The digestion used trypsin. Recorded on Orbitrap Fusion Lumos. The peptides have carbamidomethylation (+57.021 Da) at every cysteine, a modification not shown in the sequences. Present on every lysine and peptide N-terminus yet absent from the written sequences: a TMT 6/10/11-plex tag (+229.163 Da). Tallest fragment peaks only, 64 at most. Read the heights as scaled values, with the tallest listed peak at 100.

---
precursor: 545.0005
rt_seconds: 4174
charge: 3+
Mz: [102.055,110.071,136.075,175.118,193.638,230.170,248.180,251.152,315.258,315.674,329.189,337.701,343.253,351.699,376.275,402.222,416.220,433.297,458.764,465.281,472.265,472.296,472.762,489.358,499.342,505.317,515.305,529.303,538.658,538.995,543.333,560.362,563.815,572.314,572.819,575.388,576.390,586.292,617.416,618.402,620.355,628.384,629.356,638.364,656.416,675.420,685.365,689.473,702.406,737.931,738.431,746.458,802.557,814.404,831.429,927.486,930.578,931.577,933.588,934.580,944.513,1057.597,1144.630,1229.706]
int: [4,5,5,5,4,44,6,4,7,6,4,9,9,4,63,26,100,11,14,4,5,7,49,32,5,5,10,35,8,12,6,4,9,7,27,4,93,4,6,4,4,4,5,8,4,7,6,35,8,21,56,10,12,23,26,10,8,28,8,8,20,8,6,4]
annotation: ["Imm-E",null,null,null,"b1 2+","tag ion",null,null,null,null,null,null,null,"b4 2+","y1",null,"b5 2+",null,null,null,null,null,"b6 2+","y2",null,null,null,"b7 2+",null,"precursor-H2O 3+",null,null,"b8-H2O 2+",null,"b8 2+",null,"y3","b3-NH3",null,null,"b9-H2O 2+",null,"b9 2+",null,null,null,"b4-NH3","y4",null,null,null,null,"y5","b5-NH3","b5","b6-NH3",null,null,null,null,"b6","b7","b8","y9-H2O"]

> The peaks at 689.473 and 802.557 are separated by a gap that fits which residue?
Spacing 113.084 -> leucine or isoleucine (L/I), residue mass 113.084.

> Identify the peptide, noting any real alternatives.
RCGVEIISLK (0.99)

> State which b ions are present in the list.
b1, b4, b5, b6, b7, b8 and b9.

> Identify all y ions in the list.
y1, y2, y3, y4 and y5.

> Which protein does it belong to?
Long-chain-fatty-acid--CoA ligase (ACSL1, A0ABI7X0R7), residues 240 to 249.